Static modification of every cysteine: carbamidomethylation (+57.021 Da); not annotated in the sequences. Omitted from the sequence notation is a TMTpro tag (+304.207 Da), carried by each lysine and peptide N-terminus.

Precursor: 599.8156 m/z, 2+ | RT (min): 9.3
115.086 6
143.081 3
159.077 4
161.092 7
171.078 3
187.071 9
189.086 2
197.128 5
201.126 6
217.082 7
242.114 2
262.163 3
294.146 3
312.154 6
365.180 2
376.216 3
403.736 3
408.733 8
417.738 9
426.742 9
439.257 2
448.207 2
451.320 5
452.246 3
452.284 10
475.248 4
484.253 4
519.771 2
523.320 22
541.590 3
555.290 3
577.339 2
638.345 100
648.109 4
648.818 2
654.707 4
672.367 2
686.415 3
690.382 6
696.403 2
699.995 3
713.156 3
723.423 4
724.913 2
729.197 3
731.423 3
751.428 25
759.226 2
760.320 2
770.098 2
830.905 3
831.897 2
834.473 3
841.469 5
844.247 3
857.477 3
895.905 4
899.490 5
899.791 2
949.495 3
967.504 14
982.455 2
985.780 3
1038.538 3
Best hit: FADLTDAAA
ID confidence: 0.99
Modified residues: only the fixed ones
Elemental formula: C47[13C]7H84N10[15N]2O18
Calculated monoisotopic mass: 1197.6202 Da
Share of listed intensity explained: 55%
Cleavages seen: 6 of 8
Protein: Glial fibrillary acidic protein (GFAP, P14136)
Location: 261-269
Specificity: one end was not made by the enzyme
Order not fixed by the main ion series: T5-D6
Interpreted peaks: b3 (638.345); b4 (751.428); b2 (523.320); b6 (967.504); b1 (452.284); internal AD (187.071); y2 (161.092); internal TD (217.082); internal AD-CO (159.077); y2-H2O (143.081); b7 (1038.538); b5-H2O (834.473); b6-H2O (949.495); internal TD-CO (189.086); y5 (448.207)

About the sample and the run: Species sampled: Homo sapiens. Sample conditions: run type: fraction series; material: spinal cord tissue; extract: high-pH reversed-phase peptide fraction; fraction: 58. Cleavage enzyme: trypsin. Acquisition details: instrument Orbitrap Astral, fragmentation HCD.